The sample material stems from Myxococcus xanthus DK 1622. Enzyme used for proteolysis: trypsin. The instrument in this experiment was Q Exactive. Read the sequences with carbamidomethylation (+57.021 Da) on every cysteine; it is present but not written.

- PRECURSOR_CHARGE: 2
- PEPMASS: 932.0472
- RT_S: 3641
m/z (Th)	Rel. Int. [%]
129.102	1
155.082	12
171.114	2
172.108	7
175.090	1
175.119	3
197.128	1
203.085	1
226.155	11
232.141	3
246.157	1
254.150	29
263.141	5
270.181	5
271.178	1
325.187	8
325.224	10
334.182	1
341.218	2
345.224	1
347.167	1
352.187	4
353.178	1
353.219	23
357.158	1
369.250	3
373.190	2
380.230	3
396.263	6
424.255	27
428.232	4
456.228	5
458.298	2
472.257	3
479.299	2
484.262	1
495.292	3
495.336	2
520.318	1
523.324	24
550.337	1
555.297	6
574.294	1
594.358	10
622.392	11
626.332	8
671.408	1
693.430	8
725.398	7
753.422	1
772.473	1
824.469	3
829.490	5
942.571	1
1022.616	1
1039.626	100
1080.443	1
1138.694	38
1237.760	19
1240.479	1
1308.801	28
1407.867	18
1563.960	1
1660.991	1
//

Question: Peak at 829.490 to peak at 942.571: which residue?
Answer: Gap of 113.081 observed, consistent with residue mass 113.084 for leucine or isoleucine (L/I).

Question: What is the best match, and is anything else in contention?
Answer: AMPGVVAVVPLGTGVAVVAR
P(correct): 99%

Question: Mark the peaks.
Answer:
1039.63,y11
1138.69,y12
254.15,int PGV
1308.80,y14
424.26,int PGVVA
523.32,int PGVVAV
353.22,int PGVV
1237.76,y13
1407.87,y15
155.08,int PG
626.33,b7
725.40,b8
555.30,b6
829.49,y9
270.18,int VVA
456.23,b5
428.23,a5
369.25,int VVAV
824.47,b9
175.12,y1
171.11,int VA
341.22,int AVVA
203.09,b2
175.09,a2
197.13,int VP
1660.99,y18
357.16,b4
942.57,y10
345.22,y3
520.32,y11^2
246.16,y2
772.47,y8
1563.96,y17

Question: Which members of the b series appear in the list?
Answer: b2, b4, b5, b6, b7, b8 and b9.

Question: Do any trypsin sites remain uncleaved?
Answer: No site was missed.